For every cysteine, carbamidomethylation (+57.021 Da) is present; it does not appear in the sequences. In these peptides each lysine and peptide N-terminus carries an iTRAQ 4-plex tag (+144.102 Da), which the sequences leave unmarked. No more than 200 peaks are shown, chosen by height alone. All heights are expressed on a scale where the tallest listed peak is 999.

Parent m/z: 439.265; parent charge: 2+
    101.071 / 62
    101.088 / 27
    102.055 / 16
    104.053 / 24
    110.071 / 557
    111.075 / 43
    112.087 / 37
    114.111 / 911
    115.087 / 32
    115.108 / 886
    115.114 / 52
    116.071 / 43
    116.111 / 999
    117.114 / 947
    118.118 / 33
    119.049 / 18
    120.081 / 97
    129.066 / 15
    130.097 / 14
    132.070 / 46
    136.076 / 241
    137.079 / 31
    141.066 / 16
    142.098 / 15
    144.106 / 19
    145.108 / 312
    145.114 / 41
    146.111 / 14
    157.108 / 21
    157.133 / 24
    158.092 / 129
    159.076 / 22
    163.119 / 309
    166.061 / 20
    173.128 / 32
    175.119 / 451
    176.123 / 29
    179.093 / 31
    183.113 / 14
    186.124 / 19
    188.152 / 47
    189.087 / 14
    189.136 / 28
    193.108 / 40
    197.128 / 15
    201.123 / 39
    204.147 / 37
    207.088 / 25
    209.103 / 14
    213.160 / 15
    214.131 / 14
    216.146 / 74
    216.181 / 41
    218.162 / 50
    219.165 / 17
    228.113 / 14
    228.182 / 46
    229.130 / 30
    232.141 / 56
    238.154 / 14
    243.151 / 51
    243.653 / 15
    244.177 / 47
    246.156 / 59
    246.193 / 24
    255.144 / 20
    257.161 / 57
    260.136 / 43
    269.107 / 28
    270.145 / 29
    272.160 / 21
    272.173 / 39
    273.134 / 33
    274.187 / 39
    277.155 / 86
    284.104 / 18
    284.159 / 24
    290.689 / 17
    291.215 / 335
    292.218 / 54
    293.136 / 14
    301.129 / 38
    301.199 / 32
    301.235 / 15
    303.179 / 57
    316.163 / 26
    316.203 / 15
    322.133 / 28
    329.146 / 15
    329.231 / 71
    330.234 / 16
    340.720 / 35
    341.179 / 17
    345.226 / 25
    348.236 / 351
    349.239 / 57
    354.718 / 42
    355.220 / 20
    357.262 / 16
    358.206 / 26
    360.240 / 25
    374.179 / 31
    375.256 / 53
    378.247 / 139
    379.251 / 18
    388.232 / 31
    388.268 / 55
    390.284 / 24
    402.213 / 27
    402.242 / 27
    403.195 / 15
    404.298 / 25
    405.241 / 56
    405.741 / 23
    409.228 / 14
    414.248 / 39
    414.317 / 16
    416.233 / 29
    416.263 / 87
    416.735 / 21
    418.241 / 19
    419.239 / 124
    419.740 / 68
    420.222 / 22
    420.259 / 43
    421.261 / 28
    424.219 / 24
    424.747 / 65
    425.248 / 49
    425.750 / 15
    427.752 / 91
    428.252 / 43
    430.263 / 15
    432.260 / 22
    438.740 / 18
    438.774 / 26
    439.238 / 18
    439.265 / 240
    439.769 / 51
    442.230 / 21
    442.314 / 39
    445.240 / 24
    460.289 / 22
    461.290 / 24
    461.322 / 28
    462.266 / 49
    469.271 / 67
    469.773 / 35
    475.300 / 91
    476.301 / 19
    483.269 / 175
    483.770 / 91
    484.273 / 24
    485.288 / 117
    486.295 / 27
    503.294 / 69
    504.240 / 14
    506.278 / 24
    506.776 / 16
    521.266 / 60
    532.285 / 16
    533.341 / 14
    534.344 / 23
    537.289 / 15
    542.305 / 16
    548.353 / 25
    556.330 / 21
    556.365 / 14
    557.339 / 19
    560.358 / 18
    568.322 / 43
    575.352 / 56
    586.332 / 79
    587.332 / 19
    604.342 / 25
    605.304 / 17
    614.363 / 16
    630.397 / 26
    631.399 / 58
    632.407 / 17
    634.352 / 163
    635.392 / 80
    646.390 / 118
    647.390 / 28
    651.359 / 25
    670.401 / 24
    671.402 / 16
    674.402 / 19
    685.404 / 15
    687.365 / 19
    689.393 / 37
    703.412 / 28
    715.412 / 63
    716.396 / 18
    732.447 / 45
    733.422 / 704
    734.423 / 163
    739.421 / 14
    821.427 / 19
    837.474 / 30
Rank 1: SALSTVR, 45%; else SAISTVR, 45%
What each peak is, assuming the first: 112.087 imm(R-NH3), 114.111 reporter, 115.108 reporter, 115.114 reporter, 116.111 reporter, 117.114 reporter, 118.118 reporter iso1, 145.108 intact tag, 146.111 intact tag iso1, 157.108 y1-H2O+, 158.092 y1-NH3+, 175.119 y1+, 176.123 y1+ iso1, 204.147 a1+, 232.141 b1+, 257.161 y2-NH3+, 274.187 y2+, 303.179 b2+, 358.206 y3-NH3+, 388.268 a3+, 416.263 b3+, 430.263 prec-H2O++, 439.265 prec++, 439.769 prec++ iso1, 445.240 y4-NH3+, 462.266 y4+, 475.300 a4+, 476.301 a4+ iso1, 485.288 b4-H2O+, 486.295 b4-H2O+ iso1, 503.294 b4+, 575.352 y5+, 586.332 b5-H2O+, 587.332 b5-H2O+ iso1, 604.342 b5+, 646.390 y6+, 647.390 y6+ iso1, 685.404 b6-H2O+, 703.412 b6+

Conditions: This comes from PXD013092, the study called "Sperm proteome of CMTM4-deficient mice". The analysed material came from Mus musculus. The sample: material: sperm; itraq mix: Cmtm4 knockout and wild type. Peptides were produced with trypsin as the protease. Acquired on Q Exactive.